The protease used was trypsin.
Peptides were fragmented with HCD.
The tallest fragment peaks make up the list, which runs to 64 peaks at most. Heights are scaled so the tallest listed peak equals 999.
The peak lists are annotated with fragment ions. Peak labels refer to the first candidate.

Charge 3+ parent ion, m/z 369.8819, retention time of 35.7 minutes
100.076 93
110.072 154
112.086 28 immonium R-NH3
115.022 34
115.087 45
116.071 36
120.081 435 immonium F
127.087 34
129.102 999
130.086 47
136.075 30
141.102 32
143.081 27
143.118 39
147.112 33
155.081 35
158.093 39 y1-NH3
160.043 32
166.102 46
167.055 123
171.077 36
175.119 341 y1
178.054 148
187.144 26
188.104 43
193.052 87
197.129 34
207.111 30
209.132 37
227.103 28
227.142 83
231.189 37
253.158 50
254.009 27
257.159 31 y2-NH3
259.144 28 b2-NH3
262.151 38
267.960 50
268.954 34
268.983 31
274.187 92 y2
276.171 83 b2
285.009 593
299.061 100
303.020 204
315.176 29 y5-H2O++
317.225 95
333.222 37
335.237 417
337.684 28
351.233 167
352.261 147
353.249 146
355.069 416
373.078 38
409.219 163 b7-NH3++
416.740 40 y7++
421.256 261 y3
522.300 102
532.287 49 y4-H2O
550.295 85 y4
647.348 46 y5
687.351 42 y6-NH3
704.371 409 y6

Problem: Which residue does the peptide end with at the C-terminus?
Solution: Arginine [R].

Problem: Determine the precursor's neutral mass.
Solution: First m/z − 1.00728, then × 3: 1106.624 Da.

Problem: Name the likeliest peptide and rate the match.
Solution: KFKGPEFVR (prob. 0.99)

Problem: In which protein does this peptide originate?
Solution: Serrate RNA effector molecule homolog (SRRT, Q9BXP5), residues 721 to 729.

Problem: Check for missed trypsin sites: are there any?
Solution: 2 skipped, after K1 and K3.